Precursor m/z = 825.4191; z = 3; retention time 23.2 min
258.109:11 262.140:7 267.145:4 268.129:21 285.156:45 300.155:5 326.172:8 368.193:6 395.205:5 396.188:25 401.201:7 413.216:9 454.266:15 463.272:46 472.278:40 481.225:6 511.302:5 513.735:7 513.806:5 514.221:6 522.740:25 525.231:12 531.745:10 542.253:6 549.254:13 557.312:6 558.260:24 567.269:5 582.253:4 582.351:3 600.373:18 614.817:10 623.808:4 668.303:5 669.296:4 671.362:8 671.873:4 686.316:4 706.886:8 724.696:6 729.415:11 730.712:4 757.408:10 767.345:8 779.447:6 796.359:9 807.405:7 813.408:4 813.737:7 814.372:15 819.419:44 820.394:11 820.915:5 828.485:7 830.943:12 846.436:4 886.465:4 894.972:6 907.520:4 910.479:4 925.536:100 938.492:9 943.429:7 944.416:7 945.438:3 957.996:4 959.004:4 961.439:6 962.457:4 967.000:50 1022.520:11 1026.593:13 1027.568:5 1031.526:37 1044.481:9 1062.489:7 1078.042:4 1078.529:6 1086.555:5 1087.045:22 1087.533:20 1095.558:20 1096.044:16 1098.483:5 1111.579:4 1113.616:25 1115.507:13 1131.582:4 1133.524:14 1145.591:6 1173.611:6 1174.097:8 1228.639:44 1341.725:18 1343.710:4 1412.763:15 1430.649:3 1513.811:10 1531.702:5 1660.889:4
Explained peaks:
y2	262.14
y4	472.28
y5	600.37
y6	729.42
y7	828.49
y8	925.54
y8(2+)	463.27
y9	1026.59
y10	1113.62
y10(2+)	557.31
y11	1228.64
y12	1341.73
y12(2+)	671.36
y13	1412.76
y13(2+)	706.89
y14	1513.81
y14(2+)	757.41
y15	1660.89
y15(2+)	830.94
y16(2+)	894.97
y17(2+)	938.49
y18(2+)	967.00
y19(2+)	1031.53
y20(2+)	1095.56
b3	285.16
b4	413.22
b5	542.25
b7	686.32
b8	814.37
b9	961.44
b10	1062.49
b11	1133.52
y4-H2O	454.27
y8-H2O	907.52
y16-NH3(2+)	886.47
y18-H2O(2+)	958.00
y19-H2O(2+)	1022.52
y20-H2O(2+)	1086.56
y20-NH3(2+)	1087.05
b3-H2O	267.15
b3-NH3	268.13
b4-H2O	395.21
b4-NH3	396.19
b5-NH3	525.23
b6-NH3	582.25
b7-H2O	668.30
b8-H2O	796.36
b9-H2O	943.43
b9-NH3	944.42
b10-H2O	1044.48
b11-H2O	1115.51
b14-H2O	1430.65
b15-H2O	1531.70
precursor-H2O(3+)	819.42
QE internal	258.11
ALD internal	300.16
PVE internal	326.17
TALD internal	401.20
Best hit: QGVQEGSQFTALDSTPVEKPLDK (confidence 99%)
Mods: none
Monoisotopic mass: 2473.2336 Da
Mass error: +0.7 ppm
Matched intensity: 75%
Cleavages seen: 18 of 22
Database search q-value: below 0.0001
Order taken from the database: Q1-V3, P20-L21, D22-K23

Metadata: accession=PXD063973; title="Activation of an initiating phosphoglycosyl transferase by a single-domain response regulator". Sample: Myxococcus xanthus DK 1622. Recorded for this sample: strain: DK1622 background; material: cells. Proteolytic enzyme: trypsin. These are HCD spectra acquired on Orbitrap Exploris 480.